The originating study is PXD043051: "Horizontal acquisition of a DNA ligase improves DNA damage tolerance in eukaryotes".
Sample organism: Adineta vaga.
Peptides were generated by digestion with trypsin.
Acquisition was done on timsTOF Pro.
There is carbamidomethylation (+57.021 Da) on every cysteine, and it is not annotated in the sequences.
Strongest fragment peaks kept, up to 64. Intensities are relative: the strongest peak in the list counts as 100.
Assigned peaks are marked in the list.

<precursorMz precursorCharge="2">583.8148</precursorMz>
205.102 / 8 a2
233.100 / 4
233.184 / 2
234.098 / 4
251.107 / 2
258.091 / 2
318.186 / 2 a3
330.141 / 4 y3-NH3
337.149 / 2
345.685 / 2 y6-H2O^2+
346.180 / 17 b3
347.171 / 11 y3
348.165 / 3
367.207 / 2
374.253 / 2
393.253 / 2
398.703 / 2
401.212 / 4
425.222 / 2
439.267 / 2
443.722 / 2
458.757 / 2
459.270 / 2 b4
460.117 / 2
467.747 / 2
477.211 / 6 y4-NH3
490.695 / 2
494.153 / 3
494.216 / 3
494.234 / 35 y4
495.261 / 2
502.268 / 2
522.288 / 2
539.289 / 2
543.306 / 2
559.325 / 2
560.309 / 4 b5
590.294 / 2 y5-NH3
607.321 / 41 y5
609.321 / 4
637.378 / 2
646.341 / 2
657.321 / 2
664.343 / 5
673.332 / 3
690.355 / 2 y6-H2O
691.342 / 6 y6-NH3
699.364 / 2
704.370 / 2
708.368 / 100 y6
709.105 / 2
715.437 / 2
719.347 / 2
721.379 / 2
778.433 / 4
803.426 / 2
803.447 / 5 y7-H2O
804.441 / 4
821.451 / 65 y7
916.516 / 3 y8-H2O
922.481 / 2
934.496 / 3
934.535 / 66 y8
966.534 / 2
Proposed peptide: TMLLTLFGDR
Probability: 0.99
Modifications: none
Mass error: -1.3 ppm
Matched intensity: 79%
Bonds covered: 6 of 9
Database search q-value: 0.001
Neutral mass: 1165.615 Da
Residues the ladder does not order: T1-M2, G8-R10